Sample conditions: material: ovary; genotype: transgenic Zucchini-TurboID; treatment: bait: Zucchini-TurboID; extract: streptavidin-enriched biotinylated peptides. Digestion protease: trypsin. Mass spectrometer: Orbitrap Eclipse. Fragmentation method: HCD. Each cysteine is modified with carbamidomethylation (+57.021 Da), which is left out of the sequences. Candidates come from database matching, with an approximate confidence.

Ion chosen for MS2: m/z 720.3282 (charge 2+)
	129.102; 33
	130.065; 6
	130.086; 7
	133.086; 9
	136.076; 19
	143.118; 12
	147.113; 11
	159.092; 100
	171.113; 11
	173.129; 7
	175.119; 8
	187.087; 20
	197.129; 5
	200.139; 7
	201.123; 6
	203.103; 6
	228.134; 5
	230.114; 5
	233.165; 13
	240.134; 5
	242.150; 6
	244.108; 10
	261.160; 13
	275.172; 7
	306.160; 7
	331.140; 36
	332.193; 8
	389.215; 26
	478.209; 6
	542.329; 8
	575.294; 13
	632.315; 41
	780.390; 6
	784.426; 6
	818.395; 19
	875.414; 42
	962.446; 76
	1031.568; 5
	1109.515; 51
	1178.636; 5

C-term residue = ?
Lysine (K).

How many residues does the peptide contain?
14 residues.

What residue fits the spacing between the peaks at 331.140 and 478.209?
Peak-to-peak difference 147.069; matches phenylalanine (F), residue mass 147.068.

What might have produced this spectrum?
SGWFSGWGWGGGAK (confidence 99%)

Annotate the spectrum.
159.09 imm. W
962.45 y10
1109.52 y11
875.41 y9
632.32 y7
331.14 b3
129.10 y1-H2O
389.22 y5
818.40 y8
575.29 y6
147.11 y1
244.11 internal GW
332.19 y4
275.17 y3
130.09 y1-NH3
200.14 y2-H2O
201.12 y2-NH3
478.21 b4

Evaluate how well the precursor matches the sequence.
Compared with the calculated m/z (720.3282), the error amounts to 0.0 ppm.

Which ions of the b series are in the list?
b3 and b4.